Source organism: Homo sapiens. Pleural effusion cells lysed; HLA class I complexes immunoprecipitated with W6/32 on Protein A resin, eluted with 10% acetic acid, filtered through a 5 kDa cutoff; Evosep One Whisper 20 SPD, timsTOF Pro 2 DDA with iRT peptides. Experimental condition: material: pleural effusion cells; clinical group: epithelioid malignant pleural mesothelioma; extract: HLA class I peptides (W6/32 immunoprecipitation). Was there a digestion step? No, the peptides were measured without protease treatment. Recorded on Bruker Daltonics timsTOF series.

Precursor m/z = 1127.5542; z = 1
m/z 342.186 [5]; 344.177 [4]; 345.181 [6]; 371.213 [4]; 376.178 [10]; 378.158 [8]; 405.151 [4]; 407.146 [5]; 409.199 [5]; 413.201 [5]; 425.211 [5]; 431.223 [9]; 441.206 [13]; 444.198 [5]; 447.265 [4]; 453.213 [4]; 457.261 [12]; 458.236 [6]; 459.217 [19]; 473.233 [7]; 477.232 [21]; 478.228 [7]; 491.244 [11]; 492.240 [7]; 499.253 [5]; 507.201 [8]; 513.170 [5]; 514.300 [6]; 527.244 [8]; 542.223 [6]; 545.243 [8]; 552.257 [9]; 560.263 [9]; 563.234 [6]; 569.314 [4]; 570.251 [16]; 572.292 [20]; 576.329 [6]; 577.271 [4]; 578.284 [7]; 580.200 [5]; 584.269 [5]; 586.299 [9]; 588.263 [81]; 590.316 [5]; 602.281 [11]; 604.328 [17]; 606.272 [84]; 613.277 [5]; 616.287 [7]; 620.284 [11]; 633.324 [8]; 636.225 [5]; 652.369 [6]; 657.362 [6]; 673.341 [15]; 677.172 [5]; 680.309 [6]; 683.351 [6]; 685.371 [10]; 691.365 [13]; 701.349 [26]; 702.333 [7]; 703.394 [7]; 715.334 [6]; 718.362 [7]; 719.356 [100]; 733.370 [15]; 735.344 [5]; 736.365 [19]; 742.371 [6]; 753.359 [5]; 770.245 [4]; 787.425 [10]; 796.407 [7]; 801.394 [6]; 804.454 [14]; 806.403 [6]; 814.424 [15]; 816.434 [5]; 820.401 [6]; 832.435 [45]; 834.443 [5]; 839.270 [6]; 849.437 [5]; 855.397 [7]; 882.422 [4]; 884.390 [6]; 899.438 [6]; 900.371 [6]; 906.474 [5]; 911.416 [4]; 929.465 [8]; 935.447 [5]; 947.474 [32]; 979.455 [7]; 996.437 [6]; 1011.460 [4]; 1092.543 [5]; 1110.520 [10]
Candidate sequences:
* EVFTEILNY (prob. 0.99)
Chemical formula: C53H78N10O17; Theoretical neutral mass: 1126.5546 Da; Error: -6.8 ppm; Backbone bonds with an ion: 6 of 8; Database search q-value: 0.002; Organism: Homo sapiens; Residues whose order the peaks leave open: E1-V2, N8-Y9
Labelled peaks: int(TEI) (344.177), b3 (376.178), int(FTE) (378.158), y3 (409.199), int(TEIL) (457.261), b4-H2O (459.217), b4 (477.232), b4 13C (478.228), int(FTEI) (491.244), int(FTEI) 13C (492.240), b5-H2O (588.263), b5 (606.272), y5-H2O (633.324), a6 (691.365), b6-H2O (701.349), b6 (719.356), y6-NH3 (735.344), b7-H2O (814.424), b7 (832.435), y7-NH3 (882.422), y7 (899.438), b8-NH3 (929.465), p-NH3 (1110.520)